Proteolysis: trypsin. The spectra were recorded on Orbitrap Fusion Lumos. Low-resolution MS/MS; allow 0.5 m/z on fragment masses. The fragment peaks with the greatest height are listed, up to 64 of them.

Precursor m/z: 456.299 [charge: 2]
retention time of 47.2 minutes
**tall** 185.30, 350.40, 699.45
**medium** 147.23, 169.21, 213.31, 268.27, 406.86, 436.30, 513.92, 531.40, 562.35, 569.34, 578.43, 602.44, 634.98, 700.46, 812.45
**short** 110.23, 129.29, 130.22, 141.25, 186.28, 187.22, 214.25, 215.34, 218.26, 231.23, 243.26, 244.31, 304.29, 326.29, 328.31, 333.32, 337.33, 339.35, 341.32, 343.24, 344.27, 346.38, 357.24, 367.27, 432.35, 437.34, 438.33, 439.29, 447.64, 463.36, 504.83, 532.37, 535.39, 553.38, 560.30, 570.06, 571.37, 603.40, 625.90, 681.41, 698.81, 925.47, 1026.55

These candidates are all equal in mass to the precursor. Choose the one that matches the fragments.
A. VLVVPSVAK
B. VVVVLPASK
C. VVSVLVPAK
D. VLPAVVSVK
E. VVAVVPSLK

D, peptide VLPAVVSVK.

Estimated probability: 99%
Interpreted peaks: y1 (147.23), y3 (333.32), y4 (432.35), y5 (531.40), y6 (602.44), y7 (699.45), y7²⁺ (350.40), y8²⁺ (406.86), b2 (213.31), b5-NH3 (463.36), a2 (185.30), y5 13C (532.37), y6 13C (603.40), y7 13C (700.46)